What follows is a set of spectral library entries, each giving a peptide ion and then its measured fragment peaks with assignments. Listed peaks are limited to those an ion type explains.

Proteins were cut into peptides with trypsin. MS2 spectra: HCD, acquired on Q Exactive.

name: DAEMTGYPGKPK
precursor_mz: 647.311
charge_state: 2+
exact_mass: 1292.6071
mz: [102.055,129.102,130.086,136.075,147.112,159.076,187.071,226.154,244.164,283.175,288.118,316.112,526.332,638.303,638.803,689.395,746.416,847.464,978.497]
rel_int: [24,65,12,13,24,43,70,11,62,77,12,100,92,43,44,12,54,59,35]
label: ["imm(E)","y1-H2O","y1-NH3","imm(Y)","y1","a2","b2","y2-H2O","y2","internal-PGK","a3","b3","y5","precursor-H2O 2+","precursor-H2O 2+ isotope","y6","y7","y8","y9"]
Match confidence: firm, 99%

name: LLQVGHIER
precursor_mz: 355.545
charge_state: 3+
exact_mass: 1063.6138
mz: [84.045,86.097,101.071,110.071,112.087,158.091,175.118,199.180,227.174,242.149,277.654,304.160,306.164,410.723,411.217,417.244,476.273,554.305,611.323,710.390]
rel_int: [6,100,4,7,2,2,17,19,3,8,5,5,5,17,25,7,4,3,14,9]
label: ["imm(E-H2O)","imm(L/I)","imm(Q)","imm(H)","imm(R-NH3)","y1-NH3","y1","a2","b2","internal-LQ","y4 2+","y2","y5 2+","y7-H2O 2+","y7-NH3 2+","y3","y8 2+","y4","y5","y6"]
Match confidence: good, 95%